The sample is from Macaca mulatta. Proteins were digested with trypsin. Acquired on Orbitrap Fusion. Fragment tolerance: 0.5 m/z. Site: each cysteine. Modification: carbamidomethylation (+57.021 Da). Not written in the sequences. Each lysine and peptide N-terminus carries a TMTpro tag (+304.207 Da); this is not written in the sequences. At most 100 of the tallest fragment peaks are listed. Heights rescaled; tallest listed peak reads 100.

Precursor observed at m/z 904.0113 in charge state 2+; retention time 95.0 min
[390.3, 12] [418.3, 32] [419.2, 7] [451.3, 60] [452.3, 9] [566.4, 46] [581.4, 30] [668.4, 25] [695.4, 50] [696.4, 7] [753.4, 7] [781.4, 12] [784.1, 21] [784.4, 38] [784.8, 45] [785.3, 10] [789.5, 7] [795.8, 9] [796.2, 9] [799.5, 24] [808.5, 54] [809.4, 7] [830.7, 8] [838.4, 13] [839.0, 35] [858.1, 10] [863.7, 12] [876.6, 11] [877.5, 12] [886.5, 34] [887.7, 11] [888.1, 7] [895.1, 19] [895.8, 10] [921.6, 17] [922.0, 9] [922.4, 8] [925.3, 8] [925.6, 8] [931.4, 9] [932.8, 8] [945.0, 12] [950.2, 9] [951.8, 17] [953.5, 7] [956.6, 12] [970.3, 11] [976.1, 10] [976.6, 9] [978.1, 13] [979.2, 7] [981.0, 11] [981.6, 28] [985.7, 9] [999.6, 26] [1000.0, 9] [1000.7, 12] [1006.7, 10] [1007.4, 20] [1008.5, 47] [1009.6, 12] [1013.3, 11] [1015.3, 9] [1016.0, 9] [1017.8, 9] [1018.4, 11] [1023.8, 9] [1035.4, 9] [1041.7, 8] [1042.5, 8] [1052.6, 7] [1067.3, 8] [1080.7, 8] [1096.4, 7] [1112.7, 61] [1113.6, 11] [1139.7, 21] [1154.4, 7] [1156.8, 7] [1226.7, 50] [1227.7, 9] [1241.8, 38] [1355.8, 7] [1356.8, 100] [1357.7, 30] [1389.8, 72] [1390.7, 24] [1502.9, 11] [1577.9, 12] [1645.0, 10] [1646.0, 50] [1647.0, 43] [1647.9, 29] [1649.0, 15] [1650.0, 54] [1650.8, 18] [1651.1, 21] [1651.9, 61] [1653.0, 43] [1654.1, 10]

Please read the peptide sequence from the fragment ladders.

At charge 2+, a precursor m/z of 904.0113 gives a neutral mass of 1806.008 Da.

The y-ion series, read from the C-terminus, with a start of 19.018 (water plus a proton):
y1 451.3: +432.3 = K(+304.21)
y2 566.4: +115.1 = D
y3 695.4: +129.0 = E
y4 808.5: +113.1 = L/I
y5 921.6: +113.1 = L/I
y6 1008.5: +86.9 = S
y7 1139.7: +131.2 = M
y8 1226.7: +87.0 = S
y9 1389.8: +163.1 = Y
MH+ exceeds the last y ion by 417.2, corresponding to L/I with the terminal +304.21

b series, reading in from the N-terminus, initial value a proton (1.007):
b1 418.3: +417.3 = L/I with the terminal +304.21
b2 581.4: +163.1 = Y
b3 668.4: +87.0 = S
b4 799.5: +131.1 = M
b5 886.5: +87.0 = S
b6 999.6: +113.1 = L/I
b7 1112.7: +113.1 = L/I
b8 1241.8: +129.1 = E
b9 1356.8: +115.0 = D
Gap from the last b ion to MH+ - H2O: 432.2 = K(+304.21)

The matched peptide is LYSMSLLEDK, calculated mass 1806.009 Da. These steps cannot tell L from I.

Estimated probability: 0.99
Assignments:
390.3: a1
418.3: b1
419.2: b1 isotope
451.3: y1
452.3: y1 isotope
566.4: y2
581.4: b2
668.4: b3
695.4: y3
696.4: y3 isotope
781.4: b4-H2O
799.5: b4
808.5: y4
809.4: y4 isotope
886.5: b5
895.1: p-H2O²⁺
921.6: y5
981.6: b6-H2O
999.6: b6
1008.5: y6
1009.6: y6 isotope
1112.7: b7
1113.6: b7 isotope
1139.7: y7
1226.7: y8
1227.7: y8 isotope
1241.8: b8
1356.8: b9
1357.7: b9 isotope
1389.8: y9
1390.7: y9 isotope